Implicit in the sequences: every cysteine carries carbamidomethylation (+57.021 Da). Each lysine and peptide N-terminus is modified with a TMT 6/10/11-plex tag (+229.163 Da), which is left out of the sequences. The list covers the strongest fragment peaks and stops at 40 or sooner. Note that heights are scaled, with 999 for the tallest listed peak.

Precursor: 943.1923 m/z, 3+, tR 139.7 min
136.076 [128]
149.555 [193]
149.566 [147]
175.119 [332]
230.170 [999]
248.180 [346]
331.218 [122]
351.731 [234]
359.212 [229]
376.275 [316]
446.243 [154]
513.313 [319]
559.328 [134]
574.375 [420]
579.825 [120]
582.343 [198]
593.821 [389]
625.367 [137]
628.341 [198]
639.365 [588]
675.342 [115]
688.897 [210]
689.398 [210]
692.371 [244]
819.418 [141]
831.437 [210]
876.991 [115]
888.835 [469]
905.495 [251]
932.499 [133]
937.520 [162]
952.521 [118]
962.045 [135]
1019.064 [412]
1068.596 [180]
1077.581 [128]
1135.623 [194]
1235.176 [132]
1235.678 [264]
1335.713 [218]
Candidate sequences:
* ESLSGQAAGRPLVASVGLNVPASVRY	very likely, 90%
Molecular formula: C121[13C]4H208N35[15N]O38; Calculated monoisotopic mass: 2826.5555 Da; Share of listed intensity explained: 42%; Precursor neutral mass: 2826.555 Da; Residues whose order the peaks leave open: S4-Q6, A7-R10, P11-V16, G17-L18, P21-Y26
Annotation: 230.17: cleaved tag, 1019.06: b19^2, 593.82: b10^2, 1235.68: y25^2 13C, 692.37: y6, 359.21: b1, 831.44: b6, 1068.60: b20^2, 937.52: prec-NH3^3, 446.24: b2, 962.05: b18^2, 559.33: b3, 1235.18: y25^2, 136.08: imm. Y, 331.22: a1, 675.34: y6-NH3, 876.99: b16^2

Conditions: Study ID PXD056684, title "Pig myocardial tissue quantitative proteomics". Derived from Sus scrofa domesticus. The study asks how low cumulative doses of doxorubicin affect the myocardium of pigs with pre-existing left ventricular pressure overload from aortic banding. Sixteen pigs were split into control, doxorubicin, banding and banding plus doxorubicin groups, and the heart tissue was analysed by TMT10plex quantitative proteomics, with groups mixed within each multiplex run. The proteins were cleaved with trypsin. Measured on Orbitrap Fusion (HCD).